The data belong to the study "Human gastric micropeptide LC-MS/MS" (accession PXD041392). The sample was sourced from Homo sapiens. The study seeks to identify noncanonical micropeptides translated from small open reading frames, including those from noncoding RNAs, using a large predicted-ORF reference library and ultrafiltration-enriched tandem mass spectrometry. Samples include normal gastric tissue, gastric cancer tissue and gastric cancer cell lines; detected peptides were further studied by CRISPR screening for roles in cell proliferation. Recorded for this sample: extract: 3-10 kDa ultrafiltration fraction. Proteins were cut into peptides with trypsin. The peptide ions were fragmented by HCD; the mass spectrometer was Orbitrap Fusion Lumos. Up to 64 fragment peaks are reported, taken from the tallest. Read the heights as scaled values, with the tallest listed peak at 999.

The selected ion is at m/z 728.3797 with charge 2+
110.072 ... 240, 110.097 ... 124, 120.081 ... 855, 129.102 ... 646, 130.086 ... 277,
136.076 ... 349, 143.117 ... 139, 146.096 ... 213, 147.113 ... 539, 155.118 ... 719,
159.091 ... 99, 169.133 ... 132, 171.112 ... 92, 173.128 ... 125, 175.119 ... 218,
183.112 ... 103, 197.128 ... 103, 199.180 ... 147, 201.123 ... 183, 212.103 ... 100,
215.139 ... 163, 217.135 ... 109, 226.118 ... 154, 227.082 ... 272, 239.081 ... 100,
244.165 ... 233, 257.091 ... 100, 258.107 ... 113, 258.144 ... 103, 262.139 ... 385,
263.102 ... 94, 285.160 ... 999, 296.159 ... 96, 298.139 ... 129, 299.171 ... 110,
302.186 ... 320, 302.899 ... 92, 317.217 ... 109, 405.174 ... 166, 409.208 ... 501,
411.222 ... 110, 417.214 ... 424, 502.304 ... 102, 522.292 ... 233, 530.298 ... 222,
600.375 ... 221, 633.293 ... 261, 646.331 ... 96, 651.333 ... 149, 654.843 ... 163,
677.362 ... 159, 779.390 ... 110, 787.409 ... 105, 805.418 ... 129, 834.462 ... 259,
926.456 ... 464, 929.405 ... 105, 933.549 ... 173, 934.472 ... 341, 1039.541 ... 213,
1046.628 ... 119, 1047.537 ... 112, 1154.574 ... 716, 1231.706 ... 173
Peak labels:
mz,ion
120.081,Imm-F
129.102,y1-H2O+
130.086,y1-NH3+
146.096,a1+
147.113,y1+
258.107,int(QE)
262.139,y2+
263.102,int(FD)
285.160,b2-NH3+
302.186,b2+
405.174,int(FQE)
409.208,y3+
417.214,b3+
502.304,a4+
522.292,y4+
530.298,b4+
646.331,b10-H2O++
651.333,y5+
677.362,b5+
779.390,y6+
787.409,b6-H2O+
805.418,b6+
926.456,y7+
934.472,b7+
1039.541,y8+
1047.537,b8+
1154.574,y9+
Call: [+26.0157]-FKDIFQEIFDK, probability 0.90
Mass error: +0.2 ppm | Intensity explained: 58% | Bonds covered: 9 of 10 | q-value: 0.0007 | From protein: Isocitrate dehydrogenase [NADP], mitochondrial (IDH2, P48735) | Protein's organism: Homo sapiens | Precursor neutral mass: 1454.745 Da